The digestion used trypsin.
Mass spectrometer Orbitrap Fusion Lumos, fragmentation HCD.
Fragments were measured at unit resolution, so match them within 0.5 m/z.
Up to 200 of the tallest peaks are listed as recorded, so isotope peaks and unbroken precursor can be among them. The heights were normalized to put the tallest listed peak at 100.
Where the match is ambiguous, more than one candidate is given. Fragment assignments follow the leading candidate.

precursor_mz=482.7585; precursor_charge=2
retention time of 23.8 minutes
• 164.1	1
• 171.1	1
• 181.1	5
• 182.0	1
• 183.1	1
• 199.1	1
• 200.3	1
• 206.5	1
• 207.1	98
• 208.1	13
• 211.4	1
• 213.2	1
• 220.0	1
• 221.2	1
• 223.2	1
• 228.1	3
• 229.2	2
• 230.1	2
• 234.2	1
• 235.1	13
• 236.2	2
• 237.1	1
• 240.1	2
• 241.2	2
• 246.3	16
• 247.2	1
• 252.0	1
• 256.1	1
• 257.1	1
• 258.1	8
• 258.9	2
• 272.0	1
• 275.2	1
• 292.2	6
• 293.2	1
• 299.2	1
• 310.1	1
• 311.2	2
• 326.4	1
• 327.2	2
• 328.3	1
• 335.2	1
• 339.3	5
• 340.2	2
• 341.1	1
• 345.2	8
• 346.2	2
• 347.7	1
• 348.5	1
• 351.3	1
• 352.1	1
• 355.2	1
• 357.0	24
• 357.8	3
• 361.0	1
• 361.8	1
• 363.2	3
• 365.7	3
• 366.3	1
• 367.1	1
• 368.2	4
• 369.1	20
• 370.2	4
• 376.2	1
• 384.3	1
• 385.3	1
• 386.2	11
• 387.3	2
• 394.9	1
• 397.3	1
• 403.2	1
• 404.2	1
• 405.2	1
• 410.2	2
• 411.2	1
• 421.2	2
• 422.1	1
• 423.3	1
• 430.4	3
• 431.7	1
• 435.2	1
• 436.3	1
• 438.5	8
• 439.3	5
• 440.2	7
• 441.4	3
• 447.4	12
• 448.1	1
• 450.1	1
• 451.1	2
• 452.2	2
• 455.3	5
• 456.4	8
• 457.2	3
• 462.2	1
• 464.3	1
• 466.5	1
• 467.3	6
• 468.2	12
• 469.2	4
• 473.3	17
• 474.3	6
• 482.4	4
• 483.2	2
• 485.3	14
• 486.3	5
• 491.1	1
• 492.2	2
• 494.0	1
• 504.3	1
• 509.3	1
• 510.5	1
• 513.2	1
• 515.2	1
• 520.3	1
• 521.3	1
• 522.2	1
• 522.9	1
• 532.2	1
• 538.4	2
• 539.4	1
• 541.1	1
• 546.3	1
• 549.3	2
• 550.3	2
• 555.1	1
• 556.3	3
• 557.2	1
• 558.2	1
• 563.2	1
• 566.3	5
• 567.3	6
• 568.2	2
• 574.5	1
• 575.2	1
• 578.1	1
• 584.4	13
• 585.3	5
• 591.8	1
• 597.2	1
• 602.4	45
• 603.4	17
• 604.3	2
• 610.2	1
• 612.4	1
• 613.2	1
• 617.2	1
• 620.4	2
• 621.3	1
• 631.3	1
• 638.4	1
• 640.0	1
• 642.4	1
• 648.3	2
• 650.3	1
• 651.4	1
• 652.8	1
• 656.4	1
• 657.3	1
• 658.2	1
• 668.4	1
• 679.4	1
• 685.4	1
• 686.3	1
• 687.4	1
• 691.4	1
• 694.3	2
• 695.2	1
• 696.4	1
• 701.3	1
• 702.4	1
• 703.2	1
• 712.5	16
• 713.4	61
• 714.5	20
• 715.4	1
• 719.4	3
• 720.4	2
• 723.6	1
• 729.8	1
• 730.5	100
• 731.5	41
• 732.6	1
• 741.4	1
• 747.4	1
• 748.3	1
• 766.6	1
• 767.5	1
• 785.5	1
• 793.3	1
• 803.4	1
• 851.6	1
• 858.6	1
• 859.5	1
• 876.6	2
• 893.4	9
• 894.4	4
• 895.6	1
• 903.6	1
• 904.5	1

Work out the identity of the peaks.
y2 +VK 246.3, y3 +V 345.2, y4 +Q 473.3, y5 +E 602.4, y6 +Q 730.5, y7 +Y 893.4, y7++ 447.4, b2 +AY 235.1, b3 +Q 363.2, b5 +EQ 620.4, b6 +V 719.4, y4-H2O 455.3, y4-NH3 456.4, y5-H2O 584.4, y6-H2O 712.5, y6-NH3 713.4, a2 207.1, y4-NH3 iso1 457.2, y4 iso1 474.3, y5 iso1 603.4, b5 iso1 621.3, y6-NH3 iso1 714.5, y6 iso1 731.5, y7 iso1 894.4

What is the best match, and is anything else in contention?
* AYQEQVVK, 99%

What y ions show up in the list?
y2, y3, y4, y5, y6 and y7.

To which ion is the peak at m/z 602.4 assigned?
m/z 602.4 is labelled y5, which refers to the last 5 residues (EQVVK), charge 1+.